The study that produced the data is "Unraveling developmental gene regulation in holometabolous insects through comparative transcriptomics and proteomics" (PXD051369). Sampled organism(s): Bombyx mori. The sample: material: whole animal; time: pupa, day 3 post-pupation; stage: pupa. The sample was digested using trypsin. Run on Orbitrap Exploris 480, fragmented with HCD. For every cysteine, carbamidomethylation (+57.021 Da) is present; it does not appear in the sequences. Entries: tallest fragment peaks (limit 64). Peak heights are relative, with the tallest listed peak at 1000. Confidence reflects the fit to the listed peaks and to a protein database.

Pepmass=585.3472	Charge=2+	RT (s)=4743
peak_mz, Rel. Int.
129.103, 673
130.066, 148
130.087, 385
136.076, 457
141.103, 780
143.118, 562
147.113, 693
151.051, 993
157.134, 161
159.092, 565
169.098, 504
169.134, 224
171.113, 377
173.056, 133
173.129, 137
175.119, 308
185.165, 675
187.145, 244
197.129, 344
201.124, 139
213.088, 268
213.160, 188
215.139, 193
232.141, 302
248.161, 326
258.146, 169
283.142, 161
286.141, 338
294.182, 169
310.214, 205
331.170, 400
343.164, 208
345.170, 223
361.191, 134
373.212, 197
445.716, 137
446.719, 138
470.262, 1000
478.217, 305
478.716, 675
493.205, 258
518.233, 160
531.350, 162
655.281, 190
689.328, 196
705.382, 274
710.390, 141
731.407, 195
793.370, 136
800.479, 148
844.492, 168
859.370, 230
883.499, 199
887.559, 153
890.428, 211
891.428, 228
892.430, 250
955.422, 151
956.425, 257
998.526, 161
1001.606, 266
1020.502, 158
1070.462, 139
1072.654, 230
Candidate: PANGSLVALVTK
Certainty: 99%
Runners-up: -
PTMs: none
Formula: C52H92N14O16
Theoretical neutral mass: 1168.6816 Da
Mass error: -1.5 ppm
Share of listed intensity explained: 25%
Cleavages seen: 7 of 11
Source protein: Dihydropteridine reductase (101742526, A0A8R2M6A5)
Taxon: Bombyx mori
Observed mass: 1168.680 Da
Labelled peaks: 129.103 y1-H2O; 130.087 y1-NH3; 141.103 a2; 147.113 y1; 169.098 b2; 248.161 y2; 258.146 internal-GSL; 283.142 b3; 531.350 y5; 710.390 b8; 887.559 y9; 1001.606 y10; 1072.654 y11